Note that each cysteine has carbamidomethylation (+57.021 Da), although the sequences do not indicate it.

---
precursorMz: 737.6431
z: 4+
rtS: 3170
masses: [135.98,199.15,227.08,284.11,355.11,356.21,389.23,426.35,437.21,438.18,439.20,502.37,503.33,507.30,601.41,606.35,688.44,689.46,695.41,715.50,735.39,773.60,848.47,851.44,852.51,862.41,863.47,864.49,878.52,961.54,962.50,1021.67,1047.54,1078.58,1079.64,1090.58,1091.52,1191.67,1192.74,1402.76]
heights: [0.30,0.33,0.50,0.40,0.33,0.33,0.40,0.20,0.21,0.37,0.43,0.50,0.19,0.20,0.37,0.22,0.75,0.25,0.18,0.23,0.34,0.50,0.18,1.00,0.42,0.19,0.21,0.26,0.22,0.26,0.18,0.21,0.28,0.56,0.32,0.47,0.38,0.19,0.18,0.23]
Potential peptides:
  LLEPVYM[+15.9949]VEIQAPEGALGGIYSVLNQK, 0.99
Molecular formula: C134H215N31O41S | Precursor mass error: +0.7 ppm | Bonds covered: 14 of 26 | Measured neutral mass: 2946.543 Da
Labelled peaks:
135.98: immonium Y
199.15: a2
227.08: b2 or b4^2
356.21: b3
389.23: y3
426.35: y7^2
502.37: y4
503.33: y4+i
601.41: y5
688.44: y6
689.46: y6+i
715.50: b6
773.60: y15^2
851.44: y7
852.51: y7+i
862.41: b7
961.54: b8
962.50: b8+i
1021.67: y9
1078.58: y10
1079.64: y10+i
1090.58: b9
1091.52: b9+i
1191.67: y11
1402.76: b12

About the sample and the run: Sample species: Arabidopsis thaliana. Conditions of this sample: treatment: CLE45 peptide; material: roots; dose: 20 nM; time: 3 h treatment; extract: anti-GFP immunoprecipitate, gel lane 15-250 kDa. Enzyme used for proteolysis: trypsin. Recorded on Orbitrap Fusion. The fragment scans are low resolution (about ±0.5 m/z).